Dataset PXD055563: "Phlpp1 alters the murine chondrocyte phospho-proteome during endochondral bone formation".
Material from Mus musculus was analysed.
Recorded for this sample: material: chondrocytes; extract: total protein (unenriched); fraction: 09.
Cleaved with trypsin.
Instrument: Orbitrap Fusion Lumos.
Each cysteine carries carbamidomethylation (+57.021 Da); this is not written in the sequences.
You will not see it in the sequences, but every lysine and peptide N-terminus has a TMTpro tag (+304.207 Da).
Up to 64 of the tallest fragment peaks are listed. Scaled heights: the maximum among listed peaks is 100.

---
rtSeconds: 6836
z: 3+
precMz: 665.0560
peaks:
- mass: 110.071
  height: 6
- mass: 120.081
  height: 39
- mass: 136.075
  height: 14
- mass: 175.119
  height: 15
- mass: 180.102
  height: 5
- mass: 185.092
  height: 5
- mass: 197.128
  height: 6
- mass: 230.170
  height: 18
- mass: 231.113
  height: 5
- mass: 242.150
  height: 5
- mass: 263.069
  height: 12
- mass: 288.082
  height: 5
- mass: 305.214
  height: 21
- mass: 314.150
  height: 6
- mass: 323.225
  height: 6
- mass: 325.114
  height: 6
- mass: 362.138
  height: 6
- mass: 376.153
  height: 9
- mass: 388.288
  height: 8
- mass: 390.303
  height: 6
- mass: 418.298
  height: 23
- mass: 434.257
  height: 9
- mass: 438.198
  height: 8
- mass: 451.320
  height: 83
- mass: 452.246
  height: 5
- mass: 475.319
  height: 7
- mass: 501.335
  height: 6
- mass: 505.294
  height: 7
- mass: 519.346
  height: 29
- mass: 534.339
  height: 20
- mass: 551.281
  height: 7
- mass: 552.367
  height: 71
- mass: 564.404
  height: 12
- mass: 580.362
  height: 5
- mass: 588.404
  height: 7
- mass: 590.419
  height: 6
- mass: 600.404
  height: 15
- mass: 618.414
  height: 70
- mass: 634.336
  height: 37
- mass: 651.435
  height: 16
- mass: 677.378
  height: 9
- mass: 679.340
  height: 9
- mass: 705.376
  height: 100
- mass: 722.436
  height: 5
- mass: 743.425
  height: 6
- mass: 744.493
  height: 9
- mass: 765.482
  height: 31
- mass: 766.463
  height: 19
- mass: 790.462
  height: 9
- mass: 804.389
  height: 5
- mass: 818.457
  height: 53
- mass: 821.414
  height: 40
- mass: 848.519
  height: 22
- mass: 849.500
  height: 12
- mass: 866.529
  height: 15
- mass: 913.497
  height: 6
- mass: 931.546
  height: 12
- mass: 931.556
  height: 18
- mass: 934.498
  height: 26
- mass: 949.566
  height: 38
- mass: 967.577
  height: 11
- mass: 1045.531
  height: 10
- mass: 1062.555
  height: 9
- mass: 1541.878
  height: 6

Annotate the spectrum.
y1 (451.32), y2 (552.37), y3 (651.44), y4 (766.46), y5 (913.50), b1 (418.30), b2 (519.35), b3 (618.41), b4 (765.48), b5 (866.53), b6 (967.58), y5-CH4SO (849.50), b2-H2O (501.34), b3-H2O (600.40), b5-H2O (848.52), b6-H2O (949.57), a1 (390.30), a3 (590.42), internal M[+15.9949]D (263.07), internal M[+15.9949]DV (362.14), internal LM[+15.9949]D (376.15), imm F (120.08), tag ion (305.21)

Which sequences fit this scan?
LTVFTTLM[+15.9949]DVTK - firm, 99%

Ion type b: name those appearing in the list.
b1, b2, b3, b4, b5 and b6.

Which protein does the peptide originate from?
Acid ceramidase (Asah1, Q9WV54), residues 366 to 377.